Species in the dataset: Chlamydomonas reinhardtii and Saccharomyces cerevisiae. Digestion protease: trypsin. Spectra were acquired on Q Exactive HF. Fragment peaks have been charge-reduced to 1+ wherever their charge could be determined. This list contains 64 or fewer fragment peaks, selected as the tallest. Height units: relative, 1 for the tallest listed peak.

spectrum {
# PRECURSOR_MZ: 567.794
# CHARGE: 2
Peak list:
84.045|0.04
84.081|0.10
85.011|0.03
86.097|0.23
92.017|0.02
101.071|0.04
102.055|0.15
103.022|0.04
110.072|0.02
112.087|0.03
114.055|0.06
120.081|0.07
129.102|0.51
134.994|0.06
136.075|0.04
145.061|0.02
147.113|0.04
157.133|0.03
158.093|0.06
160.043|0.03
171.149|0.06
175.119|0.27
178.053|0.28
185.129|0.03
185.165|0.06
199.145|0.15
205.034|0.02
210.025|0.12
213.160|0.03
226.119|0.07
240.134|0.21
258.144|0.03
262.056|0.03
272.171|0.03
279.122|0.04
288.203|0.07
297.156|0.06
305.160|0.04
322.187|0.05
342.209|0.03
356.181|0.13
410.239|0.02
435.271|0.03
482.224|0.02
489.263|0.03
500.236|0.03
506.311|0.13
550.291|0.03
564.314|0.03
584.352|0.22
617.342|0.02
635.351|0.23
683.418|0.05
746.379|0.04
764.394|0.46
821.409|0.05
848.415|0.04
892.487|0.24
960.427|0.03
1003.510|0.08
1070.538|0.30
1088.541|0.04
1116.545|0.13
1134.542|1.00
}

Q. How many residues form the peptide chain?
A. Number of residues: 9.

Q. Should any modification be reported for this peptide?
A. Yes, namely acetylation on the N-terminus.

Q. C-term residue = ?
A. R, arginine.

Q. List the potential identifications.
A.
#1 (+42.01)-AEKEEAIFR 0.99

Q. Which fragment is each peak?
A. 84.045 [imm(E-18)], 84.081 [imm(K-17)], 86.097 [imm(L/I)], 102.055 [imm(E)], 112.087 [imm(R-17)], 114.055 [b1], 120.081 [imm(F)], 158.093 [y1-17], 175.119 [y1], 305.160 [y2-17], 322.187 [y2], 435.271 [y3], 482.224 [b4-18], 500.236 [b4], 506.311 [y4], 617.342 [y5-18], 635.351 [y5], 746.379 [y6-18], 764.394 [y6], 892.487 [y7]

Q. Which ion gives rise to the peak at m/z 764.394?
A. You are looking at y6 at m/z 764.394, which corresponds to the last 6 residues (EEAIFR), charge 1+.

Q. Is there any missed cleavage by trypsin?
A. n = 1; after K3.